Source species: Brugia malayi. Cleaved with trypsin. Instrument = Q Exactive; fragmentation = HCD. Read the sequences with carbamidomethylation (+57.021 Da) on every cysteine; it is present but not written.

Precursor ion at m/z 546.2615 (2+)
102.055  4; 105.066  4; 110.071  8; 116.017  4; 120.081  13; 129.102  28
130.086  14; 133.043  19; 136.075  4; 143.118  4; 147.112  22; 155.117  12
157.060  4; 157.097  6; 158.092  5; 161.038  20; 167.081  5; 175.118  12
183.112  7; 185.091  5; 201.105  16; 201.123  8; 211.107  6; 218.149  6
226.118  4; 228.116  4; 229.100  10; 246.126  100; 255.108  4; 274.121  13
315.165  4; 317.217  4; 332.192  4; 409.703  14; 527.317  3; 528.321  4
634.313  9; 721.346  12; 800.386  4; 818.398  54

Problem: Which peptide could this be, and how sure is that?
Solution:
1. CIPSSGGTNAK (0.99)

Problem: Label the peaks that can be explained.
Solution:
a2: 246.126
y9: 818.398
y1-H2O: 129.102
y1: 147.112
a1: 133.043
y1-NH3: 130.086
y9^2: 409.703
b2: 274.121
y8: 721.346
y7: 634.313
y2-NH3: 201.123
PS-CO internal: 157.097
y2: 218.149
PS internal: 185.091
PS-H2O internal: 167.081
y9-H2O: 800.386
y3-NH3: 315.165
y3: 332.192

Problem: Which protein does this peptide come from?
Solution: Calcium-transporting ATPase (bma-sca-1, A0A0I9R347), residues 503 to 513.